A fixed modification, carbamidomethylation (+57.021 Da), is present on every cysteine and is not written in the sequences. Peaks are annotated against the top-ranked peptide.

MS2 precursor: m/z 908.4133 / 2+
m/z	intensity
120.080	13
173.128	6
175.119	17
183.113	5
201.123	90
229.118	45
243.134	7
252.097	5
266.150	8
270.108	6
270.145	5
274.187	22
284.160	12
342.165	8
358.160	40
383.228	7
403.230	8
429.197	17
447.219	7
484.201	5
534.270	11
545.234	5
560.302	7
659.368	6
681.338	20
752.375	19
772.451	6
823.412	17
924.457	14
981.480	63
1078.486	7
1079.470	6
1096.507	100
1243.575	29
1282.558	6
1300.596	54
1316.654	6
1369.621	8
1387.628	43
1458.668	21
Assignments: 175.119 is y(1), 274.187 is y(2), 403.230 is y(3), 534.270 is y(4), 681.338 is y(5), 752.375 is y(6), 823.412 is y(7), 924.457 is y(8), 981.480 is y(9), 1096.507 is y(10), 1243.575 is y(11), 1300.596 is y(12), 1387.628 is y(13), 1458.668 is y(14), 229.118 is b(2), 358.160 is b(3), 429.197 is b(4), 1282.558 is b(13), 1369.621 is y(13)-H2O, 201.123 is a(2), 243.134 is IE internal, 120.080 is imm. F
Proposed peptides:
* DIEASGFN(+0.98)GTAAFMEVR [secure, 99%]
Mods: deamidation on N8
Precursor mass error: -1.4 ppm
Explained intensity: 85%
Bond coverage: 15 of 16
Precursor neutral mass: 1814.812 Da
Stretches of unproven order: D1-I2

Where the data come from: Biological source: Homo sapiens. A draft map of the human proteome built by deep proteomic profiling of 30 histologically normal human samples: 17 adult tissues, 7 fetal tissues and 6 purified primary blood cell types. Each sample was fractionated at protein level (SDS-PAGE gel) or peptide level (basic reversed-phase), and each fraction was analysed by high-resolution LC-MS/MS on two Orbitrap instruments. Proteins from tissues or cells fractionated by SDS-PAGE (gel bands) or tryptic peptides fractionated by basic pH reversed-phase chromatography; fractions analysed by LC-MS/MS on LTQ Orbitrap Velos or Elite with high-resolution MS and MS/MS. Experimental condition: clinical group: histologically normal; time: adult; material: B cells; extract: basic reversed-phase peptide fractionation; method: basic reversed-phase fractionation, LTQ Orbitrap Elite; fraction: 07. The proteins had been digested by trypsin. These are HCD spectra.